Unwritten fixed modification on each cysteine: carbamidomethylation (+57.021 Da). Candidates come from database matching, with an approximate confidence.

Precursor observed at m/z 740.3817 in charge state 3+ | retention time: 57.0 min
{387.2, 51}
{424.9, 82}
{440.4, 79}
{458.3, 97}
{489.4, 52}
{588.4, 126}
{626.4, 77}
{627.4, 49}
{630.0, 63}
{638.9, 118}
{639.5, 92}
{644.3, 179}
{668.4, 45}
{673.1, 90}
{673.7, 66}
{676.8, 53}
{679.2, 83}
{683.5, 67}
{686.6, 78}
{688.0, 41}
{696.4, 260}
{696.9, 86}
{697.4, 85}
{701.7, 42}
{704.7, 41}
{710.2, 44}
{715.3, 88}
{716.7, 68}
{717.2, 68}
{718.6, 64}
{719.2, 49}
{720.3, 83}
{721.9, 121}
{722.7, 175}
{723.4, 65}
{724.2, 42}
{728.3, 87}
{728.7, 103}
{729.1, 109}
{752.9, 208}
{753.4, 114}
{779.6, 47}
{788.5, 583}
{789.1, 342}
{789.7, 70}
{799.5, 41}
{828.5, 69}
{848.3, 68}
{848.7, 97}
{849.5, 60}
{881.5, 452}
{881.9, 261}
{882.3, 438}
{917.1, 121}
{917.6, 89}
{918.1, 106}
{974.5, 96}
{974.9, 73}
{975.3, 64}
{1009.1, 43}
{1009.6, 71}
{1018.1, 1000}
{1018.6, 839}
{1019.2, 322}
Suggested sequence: ALSDAWALDTAQKPYVWQR
Assignment confidence: secure, 99%
Calculated mass: 2218.1171 Da; Error: +2.8 ppm; Measured neutral mass: 2218.123 Da; Stretches of unproven order: A1-L2, T10-K13, P14-V16, W17-R19
Peak annotations:
{387.2, 51} [b4]
{424.9, 82} [y6 2+]
{440.4, 79} [n/a]
{458.3, 97} [b5]
{489.4, 52} [y3]
{588.4, 126} [y4 or y9 2+]
{626.4, 77} [b6-H2O]
{627.4, 49} [n/a]
{630.0, 63} [n/a]
{638.9, 118} [y10 2+]
{639.5, 92} [n/a]
{644.3, 179} [b6]
{668.4, 45} [n/a]
{673.1, 90} [n/a]
{673.7, 66} [n/a]
{676.8, 53} [n/a]
{679.2, 83} [y17 3+]
{683.5, 67} [n/a]
{686.6, 78} [b13 2+]
{688.0, 41} [n/a]
{696.4, 260} [y11 2+]
{696.9, 86} [n/a]
{697.4, 85} [n/a]
{701.7, 42} [n/a]
{704.7, 41} [n/a]
{710.2, 44} [n/a]
{715.3, 88} [b7]
{716.7, 68} [n/a]
{717.2, 68} [n/a]
{718.6, 64} [n/a]
{719.2, 49} [n/a]
{720.3, 83} [n/a]
{721.9, 121} [n/a]
{722.7, 175} [n/a]
{723.4, 65} [n/a]
{724.2, 42} [n/a]
{728.3, 87} [n/a]
{728.7, 103} [n/a]
{729.1, 109} [n/a]
{752.9, 208} [y12 2+]
{753.4, 114} [n/a]
{779.6, 47} [n/a]
{788.5, 583} [y13 2+]
{789.1, 342} [n/a]
{789.7, 70} [n/a]
{799.5, 41} [n/a]
{828.5, 69} [b8]
{848.3, 68} [n/a]
{848.7, 97} [y6]
{849.5, 60} [y6 isotope]
{881.5, 452} [y14 2+]
{881.9, 261} [n/a]
{882.3, 438} [n/a]
{917.1, 121} [y15 2+]
{917.6, 89} [n/a]
{918.1, 106} [n/a]
{974.5, 96} [y16 2+]
{974.9, 73} [n/a]
{975.3, 64} [n/a]
{1009.1, 43} [n/a]
{1009.6, 71} [n/a]
{1018.1, 1000} [y17 2+]
{1018.6, 839} [n/a]
{1019.2, 322} [n/a]

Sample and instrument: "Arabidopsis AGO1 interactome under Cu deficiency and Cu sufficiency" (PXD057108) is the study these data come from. organism=Arabidopsis thaliana. The study searches for proteins interacting with ARGONAUTE 1 (AGO1) in Arabidopsis seedlings grown under copper deficiency or copper sufficiency. Twin-Strep-tagged AGO1 complexes from independent transgenic lines were affinity purified and identified by tandem MS, with a TST-GFP line as a control for nonspecific binding. Sample details: strain: Col-0; material: seedlings; time: 12 days growth; extract: Strep-Tactin affinity purification of TST-AGO1 complexes. Protease: trypsin. The mass spectrometer used was Orbitrap Fusion, with CID as the fragmentation method. Fragment m/z values are accurate only to about 0.5.